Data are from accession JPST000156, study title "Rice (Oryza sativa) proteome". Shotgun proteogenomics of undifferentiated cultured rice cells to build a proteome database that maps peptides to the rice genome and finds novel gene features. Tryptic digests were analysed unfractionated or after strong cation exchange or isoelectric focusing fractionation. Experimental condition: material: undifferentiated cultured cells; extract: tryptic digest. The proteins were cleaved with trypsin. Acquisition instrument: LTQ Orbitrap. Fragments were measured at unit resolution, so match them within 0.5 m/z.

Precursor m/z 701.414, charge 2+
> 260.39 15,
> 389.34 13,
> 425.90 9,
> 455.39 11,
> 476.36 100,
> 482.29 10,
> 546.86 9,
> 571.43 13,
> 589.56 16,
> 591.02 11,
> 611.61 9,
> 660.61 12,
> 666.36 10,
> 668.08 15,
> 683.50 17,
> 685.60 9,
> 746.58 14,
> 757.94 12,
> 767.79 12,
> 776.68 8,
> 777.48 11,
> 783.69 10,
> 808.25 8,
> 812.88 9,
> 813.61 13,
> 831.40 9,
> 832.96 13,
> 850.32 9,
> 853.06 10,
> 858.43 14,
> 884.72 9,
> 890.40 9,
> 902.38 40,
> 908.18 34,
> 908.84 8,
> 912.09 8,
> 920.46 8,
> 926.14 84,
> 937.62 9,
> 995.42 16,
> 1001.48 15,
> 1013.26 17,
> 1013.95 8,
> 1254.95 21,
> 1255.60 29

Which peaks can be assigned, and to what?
[(260.39, "y2+"), (389.34, "y3+"), (476.36, "y4+"), (482.29, "b5-H2O+"), (571.43, "b6+"), (589.56, "y5+"), (813.61, "b8+"), (831.40, "y7+"), (902.38, "y8+"), (908.84, "b9-H2O+"), (1001.48, "y9+"), (1255.60, "b12+")]

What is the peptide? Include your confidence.
VTSLVAELLSELK
Reliability: confident, 99%

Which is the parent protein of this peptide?
DEAD-box ATP-dependent RNA helicase 31 (Os06g0526600, Q0DBU5), residues 349 to 361 (shared; other genes: 1).

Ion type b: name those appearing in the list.
b6, b8 and b12.